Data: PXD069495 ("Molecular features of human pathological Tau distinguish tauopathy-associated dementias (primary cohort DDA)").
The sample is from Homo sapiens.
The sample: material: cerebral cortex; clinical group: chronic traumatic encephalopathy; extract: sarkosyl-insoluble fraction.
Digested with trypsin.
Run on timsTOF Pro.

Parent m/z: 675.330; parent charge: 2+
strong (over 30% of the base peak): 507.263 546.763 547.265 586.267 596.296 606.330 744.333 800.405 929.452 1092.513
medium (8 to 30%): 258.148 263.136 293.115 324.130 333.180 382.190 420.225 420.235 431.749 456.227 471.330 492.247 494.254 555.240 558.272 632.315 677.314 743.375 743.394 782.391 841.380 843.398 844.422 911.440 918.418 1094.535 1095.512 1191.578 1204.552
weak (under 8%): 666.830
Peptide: SAVYEGHVSC[+71.0371]VK
Confidence: 0.99
Modifications: propionamide on C10; Formula: C58H92N16O19S; Calculated monoisotopic mass: 1348.6445 Da; Backbone bonds with an ion: 8 of 11; Source protein: Myotrophin (MTPN, P58546); Protein positions: 74-85; Measured neutral mass: 1348.645 Da; Order not fixed by the main ion series: S1-A2, C10-K12
Interpreted peaks:
m/z 420.225: y3
m/z 507.263: y4
m/z 606.330: y5
m/z 743.394: y6
m/z 800.405: y7
m/z 929.452: y8
m/z 1092.513: y9
m/z 546.763: y9++
m/z 1191.578: y10
m/z 596.296: y10++
m/z 258.148: b3
m/z 744.333: b7
m/z 843.398: b8
m/z 782.391: y7-H2O
m/z 911.440: y8-H2O
m/z 456.227: y8-H2O++
m/z 293.115: internal-YE
m/z 324.130: internal-EGH
m/z 547.265: y9++ isotope